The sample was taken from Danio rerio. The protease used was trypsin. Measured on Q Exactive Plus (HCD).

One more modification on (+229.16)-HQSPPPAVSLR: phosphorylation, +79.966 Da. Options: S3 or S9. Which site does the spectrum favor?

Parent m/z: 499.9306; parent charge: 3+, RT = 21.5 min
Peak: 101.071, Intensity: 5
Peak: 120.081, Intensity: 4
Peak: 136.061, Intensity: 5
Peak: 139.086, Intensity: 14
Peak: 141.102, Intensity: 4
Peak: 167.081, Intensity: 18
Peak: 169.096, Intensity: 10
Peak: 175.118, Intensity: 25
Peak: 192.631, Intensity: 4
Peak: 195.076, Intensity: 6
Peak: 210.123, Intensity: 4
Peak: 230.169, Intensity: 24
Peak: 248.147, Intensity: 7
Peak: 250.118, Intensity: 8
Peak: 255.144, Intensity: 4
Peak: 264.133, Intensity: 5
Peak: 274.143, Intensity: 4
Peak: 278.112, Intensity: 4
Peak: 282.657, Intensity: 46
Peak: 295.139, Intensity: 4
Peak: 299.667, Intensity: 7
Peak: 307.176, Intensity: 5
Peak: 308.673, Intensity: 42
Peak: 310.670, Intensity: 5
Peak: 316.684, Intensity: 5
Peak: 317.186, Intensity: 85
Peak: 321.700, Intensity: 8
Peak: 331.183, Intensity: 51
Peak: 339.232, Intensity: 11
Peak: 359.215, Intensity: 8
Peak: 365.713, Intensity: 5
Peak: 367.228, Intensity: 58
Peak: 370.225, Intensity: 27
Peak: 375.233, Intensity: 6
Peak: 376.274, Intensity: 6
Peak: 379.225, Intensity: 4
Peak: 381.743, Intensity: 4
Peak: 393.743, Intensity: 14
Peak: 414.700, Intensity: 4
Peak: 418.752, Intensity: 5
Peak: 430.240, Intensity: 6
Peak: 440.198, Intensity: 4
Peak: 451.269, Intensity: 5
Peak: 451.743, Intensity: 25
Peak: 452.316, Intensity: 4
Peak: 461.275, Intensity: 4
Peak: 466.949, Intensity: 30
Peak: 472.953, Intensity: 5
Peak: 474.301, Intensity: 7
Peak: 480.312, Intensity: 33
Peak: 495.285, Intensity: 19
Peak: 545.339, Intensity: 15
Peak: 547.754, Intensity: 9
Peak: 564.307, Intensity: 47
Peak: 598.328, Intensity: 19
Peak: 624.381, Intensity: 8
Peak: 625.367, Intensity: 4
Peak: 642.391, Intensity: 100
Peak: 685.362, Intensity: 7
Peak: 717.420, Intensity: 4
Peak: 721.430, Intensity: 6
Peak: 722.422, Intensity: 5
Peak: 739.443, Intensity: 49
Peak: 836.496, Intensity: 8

It is on S3, making the peptide (+229.16)-HQS(+79.97)PPPAVSLR. The observation of y7++ at 370.225, y6 at 642.391 and y7 at 739.443 is consistent with S3 and inconsistent with S9.

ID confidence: 0.99
Marked peaks: 101.071 is immonium Q, 141.102 is int. PA-CO, 169.096 is int. PA, 175.118 is y1, 230.169 is tag ion, 248.147 is b2++, 282.657 is b3-H3PO4++, 321.700 is y6++, 331.183 is b4-H3PO4++, 339.232 is a1, 367.228 is b1, 370.225 is y7++, 375.233 is y3, 418.752 is y8++, 474.301 is y4, 495.285 is b2, 545.339 is y5, 564.307 is b3-H3PO4, 624.381 is y6-H2O, 625.367 is y6-NH3, 642.391 is y6, 721.430 is y7-H2O, 722.422 is y7-NH3, 739.443 is y7, 836.496 is y8